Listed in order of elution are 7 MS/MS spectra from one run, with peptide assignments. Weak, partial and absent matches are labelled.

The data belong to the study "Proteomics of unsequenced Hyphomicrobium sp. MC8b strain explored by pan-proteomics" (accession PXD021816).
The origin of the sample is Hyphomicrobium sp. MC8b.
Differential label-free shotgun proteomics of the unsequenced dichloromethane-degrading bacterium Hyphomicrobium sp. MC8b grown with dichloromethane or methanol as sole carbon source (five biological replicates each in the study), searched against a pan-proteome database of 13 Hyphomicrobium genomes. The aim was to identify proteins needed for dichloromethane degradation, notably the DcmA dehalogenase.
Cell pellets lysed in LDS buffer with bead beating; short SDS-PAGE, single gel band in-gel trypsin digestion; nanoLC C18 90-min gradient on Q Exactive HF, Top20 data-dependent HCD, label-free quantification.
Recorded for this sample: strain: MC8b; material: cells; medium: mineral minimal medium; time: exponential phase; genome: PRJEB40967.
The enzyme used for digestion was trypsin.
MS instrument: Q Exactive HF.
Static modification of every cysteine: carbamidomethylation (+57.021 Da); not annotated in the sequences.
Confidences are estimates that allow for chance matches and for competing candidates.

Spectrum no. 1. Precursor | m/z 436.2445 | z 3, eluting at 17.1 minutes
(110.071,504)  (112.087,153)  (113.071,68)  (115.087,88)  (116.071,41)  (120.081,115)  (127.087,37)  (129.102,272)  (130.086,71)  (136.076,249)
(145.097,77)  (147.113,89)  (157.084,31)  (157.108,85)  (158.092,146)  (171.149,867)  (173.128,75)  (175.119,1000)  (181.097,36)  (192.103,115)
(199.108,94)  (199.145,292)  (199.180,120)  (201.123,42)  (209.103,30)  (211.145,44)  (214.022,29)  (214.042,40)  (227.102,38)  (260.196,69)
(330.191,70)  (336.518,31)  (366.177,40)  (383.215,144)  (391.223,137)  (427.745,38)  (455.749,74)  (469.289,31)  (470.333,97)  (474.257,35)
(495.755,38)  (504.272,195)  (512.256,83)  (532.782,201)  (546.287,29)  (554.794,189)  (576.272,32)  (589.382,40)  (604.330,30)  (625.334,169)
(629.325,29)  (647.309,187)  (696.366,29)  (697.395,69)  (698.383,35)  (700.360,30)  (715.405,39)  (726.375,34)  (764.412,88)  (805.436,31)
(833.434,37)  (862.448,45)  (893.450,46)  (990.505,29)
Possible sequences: no reliable match
Precursor neutral mass: 1305.712 Da

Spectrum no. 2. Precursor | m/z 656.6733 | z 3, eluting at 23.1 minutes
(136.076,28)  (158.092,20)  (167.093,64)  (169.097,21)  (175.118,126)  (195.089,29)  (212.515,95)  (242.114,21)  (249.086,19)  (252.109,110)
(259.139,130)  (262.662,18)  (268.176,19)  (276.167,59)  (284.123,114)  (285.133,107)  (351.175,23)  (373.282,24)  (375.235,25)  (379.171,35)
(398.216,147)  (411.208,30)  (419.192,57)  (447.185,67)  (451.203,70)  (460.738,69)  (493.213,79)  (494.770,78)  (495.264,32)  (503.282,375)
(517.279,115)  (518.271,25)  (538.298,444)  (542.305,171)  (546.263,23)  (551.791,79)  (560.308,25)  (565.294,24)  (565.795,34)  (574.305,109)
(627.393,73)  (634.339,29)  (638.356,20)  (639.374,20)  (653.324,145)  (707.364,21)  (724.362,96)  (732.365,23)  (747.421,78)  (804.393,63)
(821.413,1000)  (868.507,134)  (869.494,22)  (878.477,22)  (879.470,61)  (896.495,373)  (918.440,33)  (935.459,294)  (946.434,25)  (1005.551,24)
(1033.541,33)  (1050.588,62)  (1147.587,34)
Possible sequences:
1) KRQE(+14.02)VPSGHNPADYVTR | low, 60%
2) KR(+14.02)QEVPSGHNPADYVTR | very low, 5%
Same sequence; the site is what is uncertain.
Precursor neutral mass: 1966.998 Da
Identified fragments for the first candidate:
136.076: imm Y
158.092: y1-NH3
167.093: internal GH-CO
169.097: internal PA
175.118: y1
195.089: internal GH
242.114: internal PSG
252.109: internal HN
259.139: y2-NH3
268.176: b2-NH3
276.167: y2
284.123: internal PAD
375.235: y3
379.171: internal PSGH
411.208: y7++
447.185: internal PADY
493.213: internal PSGHN
517.279: b9++
538.298: y4
565.294: b10-H2O++
565.795: b10-NH3++
574.305: b10++
638.356: b5-NH3
653.324: y5
724.362: y6
804.393: y7-NH3
821.413: y7
878.477: b8-H2O
879.470: b8-NH3
896.495: b8
918.440: y8-NH3
935.459: y8
1005.551: a9
1033.541: b9
1147.587: b10

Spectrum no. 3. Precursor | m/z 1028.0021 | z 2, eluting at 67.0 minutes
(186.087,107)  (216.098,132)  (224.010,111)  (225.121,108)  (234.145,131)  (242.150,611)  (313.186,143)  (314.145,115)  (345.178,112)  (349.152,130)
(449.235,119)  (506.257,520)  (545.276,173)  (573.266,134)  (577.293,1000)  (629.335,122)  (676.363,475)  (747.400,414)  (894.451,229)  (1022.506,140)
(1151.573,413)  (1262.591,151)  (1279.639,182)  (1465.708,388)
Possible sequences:
1) LQANYWQQ(+0.98)QFAVAGSQSK | low, 60%
2) LQANYWQQQ(+0.98)FAVAGSQSK | very low, 35%
Same sequence; the site is what is uncertain.
Precursor neutral mass: 2053.990 Da
Identified fragments for the first candidate:
186.087: internal AN
216.098: internal SQ
225.121: b2-NH3
234.145: y2
242.150: b2
313.186: b3
314.145: internal QAN
345.178: y3-NH3
349.152: internal ANY
449.235: y4
506.257: y5
573.266: b5-NH3
577.293: y6
676.363: y7
747.400: y8
1151.573: y11
1262.591: y12-NH3
1279.639: y12
1465.708: y13

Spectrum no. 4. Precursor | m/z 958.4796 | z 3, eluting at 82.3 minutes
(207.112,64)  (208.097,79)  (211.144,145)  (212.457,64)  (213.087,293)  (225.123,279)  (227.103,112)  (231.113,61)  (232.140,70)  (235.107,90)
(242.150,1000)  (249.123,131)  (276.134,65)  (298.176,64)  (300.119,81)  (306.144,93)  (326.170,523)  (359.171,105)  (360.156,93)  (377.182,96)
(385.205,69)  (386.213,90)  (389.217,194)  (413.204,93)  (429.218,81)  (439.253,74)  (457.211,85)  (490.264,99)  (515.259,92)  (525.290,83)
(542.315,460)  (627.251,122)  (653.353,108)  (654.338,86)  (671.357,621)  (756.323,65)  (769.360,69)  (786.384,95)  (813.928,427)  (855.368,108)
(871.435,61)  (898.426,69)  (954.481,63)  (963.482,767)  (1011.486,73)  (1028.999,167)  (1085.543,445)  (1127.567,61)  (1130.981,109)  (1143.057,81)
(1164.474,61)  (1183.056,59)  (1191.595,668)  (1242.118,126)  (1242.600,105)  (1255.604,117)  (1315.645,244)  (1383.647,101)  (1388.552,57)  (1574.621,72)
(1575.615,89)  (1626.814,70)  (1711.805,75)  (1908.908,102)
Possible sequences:
1) IQFTPDLMPSDIIGSEVLEDEPGRGR picked at isotope +2 | very high, 99%
Modified residues: none
Matched intensity: 80%
Protein match: MoxR-like ATPase (SAMN04488557_0914, A0A1I7N067)
Precursor neutral mass: 2872.417 Da (M+2 peak)
Identified fragments:
213.087: internal PD
225.123: b2-NH3
227.103: internal EP
231.113: internal FT-H2O
232.140: y2
242.150: b2
249.123: internal FT
276.134: internal QF
300.119: internal PSD
326.170: internal PDL
359.171: internal QFT-H2O
360.156: internal DLM
377.182: internal QFT
389.217: b3
413.204: internal PSDI
429.218: internal LMPS
457.211: internal PDLM
490.264: b4
525.290: y5-NH3
542.315: y5
653.353: y6-H2O
654.338: y6-NH3
671.357: y6
769.360: y7-NH3
786.384: y7
813.928: y15++
871.435: y16++
954.481: y18-H2O++
963.482: y18++
1011.486: y9-NH3
1028.999: y19++
1085.543: y20++
1127.567: y10
1143.057: y21++
1183.056: y22-NH3++
1191.595: y22++
1242.118: y23++
1315.645: y24++
1383.647: y13-NH3
1908.908: y18-NH3

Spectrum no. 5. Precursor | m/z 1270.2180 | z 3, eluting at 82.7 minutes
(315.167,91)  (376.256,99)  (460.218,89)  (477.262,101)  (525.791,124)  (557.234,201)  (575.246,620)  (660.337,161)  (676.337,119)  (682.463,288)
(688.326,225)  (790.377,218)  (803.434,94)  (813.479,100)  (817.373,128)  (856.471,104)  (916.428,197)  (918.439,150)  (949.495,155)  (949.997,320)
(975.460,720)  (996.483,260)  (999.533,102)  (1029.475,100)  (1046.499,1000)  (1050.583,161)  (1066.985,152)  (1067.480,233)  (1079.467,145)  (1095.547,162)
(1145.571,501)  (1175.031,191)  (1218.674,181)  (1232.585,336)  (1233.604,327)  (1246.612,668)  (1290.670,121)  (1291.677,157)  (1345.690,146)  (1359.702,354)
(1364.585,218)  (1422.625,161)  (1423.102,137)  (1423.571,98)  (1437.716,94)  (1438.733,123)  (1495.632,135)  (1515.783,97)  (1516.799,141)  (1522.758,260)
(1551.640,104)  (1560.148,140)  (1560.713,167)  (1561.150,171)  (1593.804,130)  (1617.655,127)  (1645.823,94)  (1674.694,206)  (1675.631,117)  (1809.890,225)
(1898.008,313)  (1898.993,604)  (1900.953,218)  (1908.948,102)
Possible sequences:
1) QGYNDIQFDTYDTDWDSEAYLTVAGQNSNNSVR, carrying a sodium ion in place of a proton (+21.982 Da) at an undetermined site | low, 40%
Precursor neutral mass: 3807.632 Da
Identified fragments:
676.337: y6
790.377: y7
918.439: y8
975.460: y9
1029.475: y10-NH3
1046.499: y10
1066.985: y19++
1067.480: y19++ M+1
1145.571: y11
1175.031: y21++
1246.612: y12
1359.702: y13
1364.585: y24++
1495.632: y26++
1522.758: y14
1593.804: y15
1809.890: y17

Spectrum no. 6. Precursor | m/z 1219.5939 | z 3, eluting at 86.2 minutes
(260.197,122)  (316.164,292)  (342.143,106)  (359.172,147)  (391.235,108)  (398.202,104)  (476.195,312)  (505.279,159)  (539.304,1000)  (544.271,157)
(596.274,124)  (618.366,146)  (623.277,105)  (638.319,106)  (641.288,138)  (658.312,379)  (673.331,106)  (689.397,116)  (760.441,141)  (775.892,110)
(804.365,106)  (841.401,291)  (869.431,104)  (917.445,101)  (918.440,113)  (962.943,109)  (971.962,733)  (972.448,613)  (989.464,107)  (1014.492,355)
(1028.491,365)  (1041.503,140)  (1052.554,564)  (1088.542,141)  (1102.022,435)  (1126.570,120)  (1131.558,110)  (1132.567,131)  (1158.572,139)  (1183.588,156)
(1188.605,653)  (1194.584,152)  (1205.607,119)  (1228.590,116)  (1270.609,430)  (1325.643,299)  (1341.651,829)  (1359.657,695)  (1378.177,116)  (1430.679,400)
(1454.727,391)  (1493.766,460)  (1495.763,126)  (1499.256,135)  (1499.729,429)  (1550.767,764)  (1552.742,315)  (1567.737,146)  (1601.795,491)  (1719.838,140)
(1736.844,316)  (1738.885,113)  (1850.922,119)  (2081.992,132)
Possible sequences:
1) LAGSSGANPFACISAGIACLWGPAHGGANEAALNMLK picked at isotope +2 | moderate, 70%
2) LAGSSGANPFACIASGIACLWGPAHGGANEAALNMLK picked at isotope +2 | very low, 15%
Different peptides fit this precursor.
Precursor neutral mass: 3655.760 Da (M+2 peak)
Identified fragments for the first candidate:
260.197: y2
316.164: internal PFA
359.172: internal NPF
391.235: y3
398.202: b5-H2O
476.195: internal PFAC
505.279: y4
544.271: b7
618.366: y5
641.288: b8-NH3
658.312: b8
689.397: y6
760.441: y7
775.892: y16++
1088.542: y21-H2O++
1188.605: y12
1228.590: b13-H2O
1325.643: y13
1341.651: y26++
1493.766: y15
1499.256: y29++
1550.767: y16
1719.838: y17-NH3
1736.844: y17

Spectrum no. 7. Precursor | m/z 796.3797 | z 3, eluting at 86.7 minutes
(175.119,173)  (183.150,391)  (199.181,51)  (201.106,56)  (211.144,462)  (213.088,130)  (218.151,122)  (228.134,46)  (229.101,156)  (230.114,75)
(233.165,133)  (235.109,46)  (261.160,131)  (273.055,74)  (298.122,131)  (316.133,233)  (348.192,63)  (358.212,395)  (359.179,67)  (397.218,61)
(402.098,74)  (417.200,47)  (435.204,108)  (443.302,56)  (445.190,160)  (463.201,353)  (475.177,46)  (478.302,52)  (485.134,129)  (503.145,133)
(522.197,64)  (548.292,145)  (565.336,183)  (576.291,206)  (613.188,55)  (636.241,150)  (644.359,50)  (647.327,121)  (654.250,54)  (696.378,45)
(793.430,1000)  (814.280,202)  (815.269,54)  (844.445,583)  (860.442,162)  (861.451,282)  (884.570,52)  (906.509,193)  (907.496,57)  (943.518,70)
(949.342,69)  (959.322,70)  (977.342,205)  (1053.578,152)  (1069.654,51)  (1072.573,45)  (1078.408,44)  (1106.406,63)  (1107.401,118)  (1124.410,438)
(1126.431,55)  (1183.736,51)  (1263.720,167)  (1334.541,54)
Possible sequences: none found
Precursor neutral mass: 2386.117 Da